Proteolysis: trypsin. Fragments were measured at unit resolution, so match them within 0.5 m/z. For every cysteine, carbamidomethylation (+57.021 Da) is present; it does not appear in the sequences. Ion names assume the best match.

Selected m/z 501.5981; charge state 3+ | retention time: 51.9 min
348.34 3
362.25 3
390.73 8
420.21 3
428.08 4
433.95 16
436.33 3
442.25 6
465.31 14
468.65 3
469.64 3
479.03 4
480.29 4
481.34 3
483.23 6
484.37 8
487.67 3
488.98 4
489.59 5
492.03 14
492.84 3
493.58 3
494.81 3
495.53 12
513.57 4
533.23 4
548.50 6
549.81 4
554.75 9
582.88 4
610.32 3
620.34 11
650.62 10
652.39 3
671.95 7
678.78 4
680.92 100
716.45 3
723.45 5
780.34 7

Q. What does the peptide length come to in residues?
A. 15 residues.

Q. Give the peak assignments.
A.
y13(2+)	680.92
b6-17	465.31
p-18(3+)	495.53
y5	620.34
y6(2+)	390.73
y6	780.34
b9	723.45
y3	420.21
y14(2+)	716.45
b8	610.32
y12(2+)	652.39

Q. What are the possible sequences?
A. AAGGKPAGLCSLCLK (confidence 0.99)

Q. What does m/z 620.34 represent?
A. Identity of m/z 620.34: y5 - the last 5 residues (SLCLK), charge 1+.

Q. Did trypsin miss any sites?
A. It has none.

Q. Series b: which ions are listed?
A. b8 and b9.